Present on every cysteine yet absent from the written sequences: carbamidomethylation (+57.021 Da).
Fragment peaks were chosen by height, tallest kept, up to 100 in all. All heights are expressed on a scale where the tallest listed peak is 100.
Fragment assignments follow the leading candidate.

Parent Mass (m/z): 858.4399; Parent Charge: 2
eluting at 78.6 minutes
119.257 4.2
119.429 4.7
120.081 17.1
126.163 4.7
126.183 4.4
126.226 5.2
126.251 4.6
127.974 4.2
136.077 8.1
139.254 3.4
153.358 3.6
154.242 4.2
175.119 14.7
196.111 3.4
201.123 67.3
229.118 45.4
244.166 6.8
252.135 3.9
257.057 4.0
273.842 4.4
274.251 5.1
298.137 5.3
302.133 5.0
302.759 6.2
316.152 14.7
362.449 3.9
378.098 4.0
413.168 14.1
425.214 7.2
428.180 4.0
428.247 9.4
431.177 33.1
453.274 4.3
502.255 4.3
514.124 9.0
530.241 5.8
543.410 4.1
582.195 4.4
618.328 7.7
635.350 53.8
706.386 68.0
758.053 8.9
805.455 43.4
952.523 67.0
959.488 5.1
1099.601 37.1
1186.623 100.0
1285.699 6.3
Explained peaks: 1186.62 -> y10, 706.39 -> y6, 201.12 -> a2, 952.52 -> y8, 635.35 -> y5, 229.12 -> b2, 805.46 -> y7, 1099.60 -> y9, 431.18 -> b4, 120.08 -> imm. F, 316.15 -> b3, 175.12 -> y1, 413.17 -> b4-18, 136.08 -> imm. Y, 618.33 -> y5-17, 425.21 -> y3, 1285.70 -> y11, 530.24 -> b5, 298.14 -> b3-18, 302.13 -> int(SDV)
Candidate: DLSDVSFFVAPLSYR, 0.99
Modified residues: none
Chemical formula: C80H118N18O24
Calculated monoisotopic mass: 1714.8566 Da
Error: +5.0 ppm
Share of listed intensity explained: 82%
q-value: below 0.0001
Residues whose order the peaks leave open: D1-L2, P11-L12, S13-Y14

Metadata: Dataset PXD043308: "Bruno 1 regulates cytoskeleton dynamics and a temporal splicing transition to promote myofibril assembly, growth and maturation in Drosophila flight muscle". Sample organism: Drosophila melanogaster. Sample details: material: flight muscle. Digestion protease: trypsin. The instrument was Q Exactive HF, and the fragmentation method was HCD.